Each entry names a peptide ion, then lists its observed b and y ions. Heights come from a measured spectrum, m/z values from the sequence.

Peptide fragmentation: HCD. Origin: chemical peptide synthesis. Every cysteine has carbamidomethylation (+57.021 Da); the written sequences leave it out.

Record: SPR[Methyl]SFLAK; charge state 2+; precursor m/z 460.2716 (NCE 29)
[147.11, 69](y1)  [218.15, 46](y2)  [295.16, 4](b5++)  [331.23, 4](y3)  [351.70, 7](b6++)  [355.21, 2](b3)  [387.22, 3](b7++)  [416.76, 5](y7++)
[442.24, 2](b4)  [565.33, 4](y5)  [589.31, 36](b5)  [702.39, 84](b6)  [773.43, 100](b7)

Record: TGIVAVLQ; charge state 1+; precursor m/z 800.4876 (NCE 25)
[147.08, 16](y1)  [272.16, 9](b3)  [359.23, 10](y3)  [371.23, 22](b4)  [442.27, 34](b5)  [541.33, 36](b6)  [654.42, 100](b7)

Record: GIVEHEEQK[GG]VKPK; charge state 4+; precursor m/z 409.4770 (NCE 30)
[147.11, 15](y1)  [171.11, 23](b2)  [244.17, 71](y2)  [372.26, 20](y3)  [412.89, 41](y9+++)  [455.91, 14](y10+++)  [471.33, 19](y4)  [485.79, 4](y7++)
[488.93, 100](y11+++)  [550.31, 13](y8++)  [618.84, 79](y9++)  [683.36, 25](y10++)  [713.47, 8](y5)  [970.57, 6](y7)  [1099.61, 5](y8)